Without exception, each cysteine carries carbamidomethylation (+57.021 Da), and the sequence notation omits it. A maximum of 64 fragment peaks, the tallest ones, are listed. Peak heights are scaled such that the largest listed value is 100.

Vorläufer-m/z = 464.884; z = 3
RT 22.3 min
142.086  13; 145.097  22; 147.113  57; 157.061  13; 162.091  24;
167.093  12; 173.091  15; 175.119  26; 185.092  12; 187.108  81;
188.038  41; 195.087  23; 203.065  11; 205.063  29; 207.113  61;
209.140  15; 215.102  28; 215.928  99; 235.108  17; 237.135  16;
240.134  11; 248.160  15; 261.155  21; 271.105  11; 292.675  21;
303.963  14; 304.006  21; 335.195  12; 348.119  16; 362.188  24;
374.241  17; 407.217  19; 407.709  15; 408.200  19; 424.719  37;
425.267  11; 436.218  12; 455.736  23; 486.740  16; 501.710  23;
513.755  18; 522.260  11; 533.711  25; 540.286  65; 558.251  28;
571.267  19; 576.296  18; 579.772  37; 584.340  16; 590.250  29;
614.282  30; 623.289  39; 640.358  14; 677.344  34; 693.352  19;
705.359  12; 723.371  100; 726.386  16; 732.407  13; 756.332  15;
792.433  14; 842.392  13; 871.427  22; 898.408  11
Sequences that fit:
- FSDATGHTSDLNK [0.99]
PTMs: none
Share of listed intensity explained: 26%
Cleavages seen: 11 of 12
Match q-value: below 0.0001
Fragment matches: 147.113 (y1+), 261.155 (y2+), 374.241 (y3+), 576.296 (y5+), 677.344 (y6+), 407.709 (y7++), 871.427 (y8+), 436.218 (y8++), 486.740 (y9++), 522.260 (y10++), 579.772 (y11++), 623.289 (y12++), 235.108 (b2+), 614.282 (y12-H2O++), 207.113 (a2+)

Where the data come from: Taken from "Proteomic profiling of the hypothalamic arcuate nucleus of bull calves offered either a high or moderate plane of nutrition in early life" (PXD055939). Species sampled: Bos taurus. Recorded for this sample: material: hypothalamic arcuate nucleus. The proteins had been digested by trypsin. Spectra were acquired by HCD fragmentation; the instrument was Q Exactive HF.